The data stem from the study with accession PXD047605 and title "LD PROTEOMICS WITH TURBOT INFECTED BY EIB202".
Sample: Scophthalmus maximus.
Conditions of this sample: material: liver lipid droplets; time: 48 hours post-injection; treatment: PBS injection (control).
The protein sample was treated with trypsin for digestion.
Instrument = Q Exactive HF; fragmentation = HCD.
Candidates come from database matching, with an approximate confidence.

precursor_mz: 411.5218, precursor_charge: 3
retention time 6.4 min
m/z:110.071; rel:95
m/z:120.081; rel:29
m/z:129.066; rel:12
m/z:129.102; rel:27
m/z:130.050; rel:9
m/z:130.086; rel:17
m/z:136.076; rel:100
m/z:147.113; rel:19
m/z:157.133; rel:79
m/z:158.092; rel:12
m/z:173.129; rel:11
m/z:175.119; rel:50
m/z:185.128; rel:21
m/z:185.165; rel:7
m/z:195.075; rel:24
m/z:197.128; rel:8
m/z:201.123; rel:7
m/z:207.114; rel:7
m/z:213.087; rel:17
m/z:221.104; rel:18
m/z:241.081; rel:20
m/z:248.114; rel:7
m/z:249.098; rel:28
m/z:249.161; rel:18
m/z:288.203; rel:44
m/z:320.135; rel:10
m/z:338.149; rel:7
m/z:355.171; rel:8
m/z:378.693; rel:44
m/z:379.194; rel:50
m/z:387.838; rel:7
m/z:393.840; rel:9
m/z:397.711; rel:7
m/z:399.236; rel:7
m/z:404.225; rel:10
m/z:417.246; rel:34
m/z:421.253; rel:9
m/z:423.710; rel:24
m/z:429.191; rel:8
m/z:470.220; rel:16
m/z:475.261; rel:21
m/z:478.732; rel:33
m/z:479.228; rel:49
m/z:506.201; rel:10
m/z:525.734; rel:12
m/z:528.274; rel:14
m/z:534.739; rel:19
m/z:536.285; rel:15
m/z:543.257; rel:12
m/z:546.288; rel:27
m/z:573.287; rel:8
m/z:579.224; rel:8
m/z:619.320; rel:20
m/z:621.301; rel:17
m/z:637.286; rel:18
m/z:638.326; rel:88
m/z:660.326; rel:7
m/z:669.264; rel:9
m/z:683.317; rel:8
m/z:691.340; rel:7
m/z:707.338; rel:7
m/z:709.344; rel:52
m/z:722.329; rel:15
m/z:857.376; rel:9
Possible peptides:
#1 EEQHYEELR | 0.99
Chemical formula: C52H77N15O20
Calculated mass: 1231.5469 Da
Precursor error: -2.7 ppm
Matched intensity: 43%
Bonds covered: 6 of 8
Order taken from the database: E1-Q3
Interpreted peaks:
m/z:110.071; rel:95; label:H immonium
m/z:120.081; rel:29; label:n/a
m/z:129.066; rel:12; label:n/a
m/z:129.102; rel:27; label:n/a
m/z:130.050; rel:9; label:n/a
m/z:130.086; rel:17; label:n/a
m/z:136.076; rel:100; label:Y immonium
m/z:147.113; rel:19; label:n/a
m/z:157.133; rel:79; label:n/a
m/z:158.092; rel:12; label:y1-NH3+
m/z:173.129; rel:11; label:n/a
m/z:175.119; rel:50; label:y1+
m/z:185.128; rel:21; label:n/a
m/z:185.165; rel:7; label:n/a
m/z:195.075; rel:24; label:n/a
m/z:197.128; rel:8; label:n/a
m/z:201.123; rel:7; label:n/a
m/z:207.114; rel:7; label:n/a
m/z:213.087; rel:17; label:n/a
m/z:221.104; rel:18; label:n/a
m/z:241.081; rel:20; label:b2-H2O+
m/z:248.114; rel:7; label:n/a
m/z:249.098; rel:28; label:n/a
m/z:249.161; rel:18; label:n/a
m/z:288.203; rel:44; label:y2+
m/z:320.135; rel:10; label:n/a
m/z:338.149; rel:7; label:n/a
m/z:355.171; rel:8; label:n/a
m/z:378.693; rel:44; label:n/a
m/z:379.194; rel:50; label:n/a
m/z:387.838; rel:7; label:n/a
m/z:393.840; rel:9; label:n/a
m/z:397.711; rel:7; label:n/a
m/z:399.236; rel:7; label:y3-H2O+
m/z:404.225; rel:10; label:n/a
m/z:417.246; rel:34; label:y3+
m/z:421.253; rel:9; label:n/a
m/z:423.710; rel:24; label:y6++
m/z:429.191; rel:8; label:int. QHY
m/z:470.220; rel:16; label:n/a
m/z:475.261; rel:21; label:n/a
m/z:478.732; rel:33; label:y7-H2O++
m/z:479.228; rel:49; label:y7-NH3++
m/z:506.201; rel:10; label:b4-H2O+
m/z:525.734; rel:12; label:n/a
m/z:528.274; rel:14; label:y4-H2O+
m/z:534.739; rel:19; label:n/a
m/z:536.285; rel:15; label:n/a
m/z:543.257; rel:12; label:y8-H2O++
m/z:546.288; rel:27; label:y4+
m/z:573.287; rel:8; label:n/a
m/z:579.224; rel:8; label:n/a
m/z:619.320; rel:20; label:n/a
m/z:621.301; rel:17; label:n/a
m/z:637.286; rel:18; label:n/a
m/z:638.326; rel:88; label:n/a
m/z:660.326; rel:7; label:n/a
m/z:669.264; rel:9; label:b5-H2O+
m/z:683.317; rel:8; label:n/a
m/z:691.340; rel:7; label:y5-H2O+
m/z:707.338; rel:7; label:n/a
m/z:709.344; rel:52; label:y5+
m/z:722.329; rel:15; label:n/a
m/z:857.376; rel:9; label:n/a